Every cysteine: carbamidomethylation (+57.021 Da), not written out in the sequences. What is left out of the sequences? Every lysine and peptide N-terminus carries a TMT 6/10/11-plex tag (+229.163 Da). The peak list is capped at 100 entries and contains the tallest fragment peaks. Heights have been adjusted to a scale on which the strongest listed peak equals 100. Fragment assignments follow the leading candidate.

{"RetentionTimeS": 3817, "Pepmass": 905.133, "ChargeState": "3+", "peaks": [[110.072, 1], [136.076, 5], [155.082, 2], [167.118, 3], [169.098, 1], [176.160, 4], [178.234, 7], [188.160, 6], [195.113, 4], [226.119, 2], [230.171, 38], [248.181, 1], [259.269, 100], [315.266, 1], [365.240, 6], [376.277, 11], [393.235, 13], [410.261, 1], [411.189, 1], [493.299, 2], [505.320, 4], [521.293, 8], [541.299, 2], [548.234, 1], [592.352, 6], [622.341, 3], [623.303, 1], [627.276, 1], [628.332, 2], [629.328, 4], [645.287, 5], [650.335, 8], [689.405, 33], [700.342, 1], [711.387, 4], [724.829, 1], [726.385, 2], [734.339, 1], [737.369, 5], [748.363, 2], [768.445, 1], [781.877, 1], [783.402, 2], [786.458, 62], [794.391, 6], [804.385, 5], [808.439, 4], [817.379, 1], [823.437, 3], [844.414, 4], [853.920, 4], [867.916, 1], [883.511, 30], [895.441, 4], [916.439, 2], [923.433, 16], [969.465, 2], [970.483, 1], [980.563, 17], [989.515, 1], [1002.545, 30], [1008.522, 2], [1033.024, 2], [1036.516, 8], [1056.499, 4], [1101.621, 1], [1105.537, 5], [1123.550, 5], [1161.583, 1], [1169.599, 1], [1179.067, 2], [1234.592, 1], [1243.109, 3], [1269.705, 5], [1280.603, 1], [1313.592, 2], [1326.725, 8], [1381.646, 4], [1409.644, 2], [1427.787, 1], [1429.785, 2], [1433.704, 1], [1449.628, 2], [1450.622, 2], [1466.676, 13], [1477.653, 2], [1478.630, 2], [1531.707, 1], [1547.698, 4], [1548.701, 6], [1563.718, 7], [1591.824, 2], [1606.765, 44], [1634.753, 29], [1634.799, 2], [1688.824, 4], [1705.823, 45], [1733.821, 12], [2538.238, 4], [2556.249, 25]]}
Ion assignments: no assignments
Shortlist: no confident match
Measured neutral mass: 2712.377 Da

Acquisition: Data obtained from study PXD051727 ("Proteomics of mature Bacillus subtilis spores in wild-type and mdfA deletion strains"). The sample material stems from Bacillus subtilis PY79. Sample details: strain: PY79; material: mature spores; extract: high pH reversed-phase peptide fraction; fraction: 3. The proteins were cleaved with trypsin. Tandem mass spectra were obtained on Orbitrap Fusion.